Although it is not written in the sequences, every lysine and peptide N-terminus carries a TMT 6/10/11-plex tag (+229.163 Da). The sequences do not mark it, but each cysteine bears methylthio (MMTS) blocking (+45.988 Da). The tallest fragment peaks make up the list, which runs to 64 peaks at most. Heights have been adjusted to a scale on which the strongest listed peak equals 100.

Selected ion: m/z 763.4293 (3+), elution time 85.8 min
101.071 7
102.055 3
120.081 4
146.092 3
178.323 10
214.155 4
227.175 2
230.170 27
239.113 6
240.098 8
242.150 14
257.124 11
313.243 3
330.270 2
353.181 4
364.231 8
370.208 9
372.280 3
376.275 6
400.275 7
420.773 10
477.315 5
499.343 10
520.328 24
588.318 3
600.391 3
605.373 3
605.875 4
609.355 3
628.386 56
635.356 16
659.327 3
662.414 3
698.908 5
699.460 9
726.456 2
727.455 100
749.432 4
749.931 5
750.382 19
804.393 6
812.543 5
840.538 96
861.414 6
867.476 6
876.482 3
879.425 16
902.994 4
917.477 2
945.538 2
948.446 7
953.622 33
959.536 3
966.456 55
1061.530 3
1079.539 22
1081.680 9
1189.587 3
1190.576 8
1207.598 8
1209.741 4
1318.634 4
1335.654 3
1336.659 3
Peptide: GLVEVIIQQLSEDDKGS
Confidence in the match: very high, 99%
Formula: C94[13C]8H172N22[15N]2O34; Monoisotopic mass: 2287.2677 Da; Intensity explained: 83%; Bonds covered: 13 of 16; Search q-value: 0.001; Protein's organism: Mus musculus; Neutral mass: 2287.266 Da
Explained peaks:
101.071 → immonium Q
102.055 → immonium E
214.155 → internal-IQ-CO
227.175 → internal-II
230.170 → intact tag
242.150 → internal-IQ
257.124 → internal-QQ
370.208 → internal-IQQ
372.280 → a2
400.275 → b2
499.343 → b3
520.328 → y3
588.318 → internal-DDK
600.391 → a4
628.386 → b4
635.356 → y4
659.327 → y10-H2O++
699.460 → a5
727.455 → b5
750.382 → y5
812.543 → a6
840.538 → b6
861.414 → y6-H2O
879.425 → y6
948.446 → y7-H2O
953.622 → b7
966.456 → y7
1061.530 → y8-H2O
1079.539 → y8
1081.680 → b8
1189.587 → y9-H2O
1190.576 → y9-NH3
1207.598 → y9
1209.741 → b9
1318.634 → y10-NH3
1335.654 → y10
1336.659 → y10 iso1

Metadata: The sample analysed here came from Mus musculus. Sample details: strain: C57BL/6J; material: quadriceps muscle; extract: TiO2 phosphopeptide enrichment (acetyl-lysine flow-through); sex: female; mixed groups: young, aged, aged + Corylin, pooled reference. Protease for the digest: trypsin. Acquired on Orbitrap Fusion Lumos.